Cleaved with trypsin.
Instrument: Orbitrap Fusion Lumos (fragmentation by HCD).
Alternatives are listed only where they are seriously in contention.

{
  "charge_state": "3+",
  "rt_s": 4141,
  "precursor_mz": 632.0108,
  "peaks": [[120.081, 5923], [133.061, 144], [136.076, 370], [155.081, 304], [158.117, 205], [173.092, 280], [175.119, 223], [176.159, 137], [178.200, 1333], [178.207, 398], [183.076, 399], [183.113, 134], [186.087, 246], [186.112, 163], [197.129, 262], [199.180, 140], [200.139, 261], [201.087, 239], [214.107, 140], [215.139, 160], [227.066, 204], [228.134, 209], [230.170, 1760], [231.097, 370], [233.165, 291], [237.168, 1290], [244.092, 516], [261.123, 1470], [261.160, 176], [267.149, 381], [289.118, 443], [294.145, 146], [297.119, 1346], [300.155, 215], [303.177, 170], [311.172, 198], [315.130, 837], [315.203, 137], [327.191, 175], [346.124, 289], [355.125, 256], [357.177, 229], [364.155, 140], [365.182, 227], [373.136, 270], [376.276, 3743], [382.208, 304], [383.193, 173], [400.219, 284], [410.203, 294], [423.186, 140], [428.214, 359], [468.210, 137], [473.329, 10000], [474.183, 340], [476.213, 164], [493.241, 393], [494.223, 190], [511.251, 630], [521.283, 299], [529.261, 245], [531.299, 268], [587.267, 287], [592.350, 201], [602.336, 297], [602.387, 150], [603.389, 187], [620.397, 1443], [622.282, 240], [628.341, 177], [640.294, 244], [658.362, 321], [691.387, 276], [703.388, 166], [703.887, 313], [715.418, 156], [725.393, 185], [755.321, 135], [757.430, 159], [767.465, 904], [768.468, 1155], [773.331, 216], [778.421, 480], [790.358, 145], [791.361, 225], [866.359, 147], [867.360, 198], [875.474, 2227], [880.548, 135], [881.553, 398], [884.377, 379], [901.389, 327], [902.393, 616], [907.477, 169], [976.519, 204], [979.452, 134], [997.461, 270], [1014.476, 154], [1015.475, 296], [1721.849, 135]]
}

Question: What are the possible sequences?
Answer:
#1 EANLTEDQILFFPK[TMT6plex] - near certain, 99%

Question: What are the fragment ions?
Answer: 473.329 = y2; 120.081 = imm F; 376.276 = y1; 230.170 = tag ion; 620.397 = y3; 297.119 = b3-H2O; 237.168 = y2^2; 767.465 = y4; 315.130 = b3; 511.251 = b5-H2O; 244.092 = internal-DQ; 183.076 = b2-H2O; 231.097 = internal-TE; 428.214 = b4; 474.183 = internal-TEDQ; 901.389 = b8; 410.203 = b4-H2O; 233.165 = internal-LF-CO; 346.124 = internal-TED; 400.219 = a4; 173.092 = a2; 373.136 = internal-EDQ; 197.129 = internal-LT-H2O; 200.139 = internal-NL-CO; 355.125 = internal-EDQ-H2O; 186.087 = internal-AN; 529.261 = b5; 640.294 = b6-H2O; 201.087 = b2; 357.177 = internal-DQI; 773.331 = b7; 228.134 = internal-NL; 725.393 = y10-NH3^2; 261.160 = internal-LF; 215.139 = internal-LT; 1014.476 = b9; 602.387 = y3-H2O; 880.548 = y5; 755.321 = b7-H2O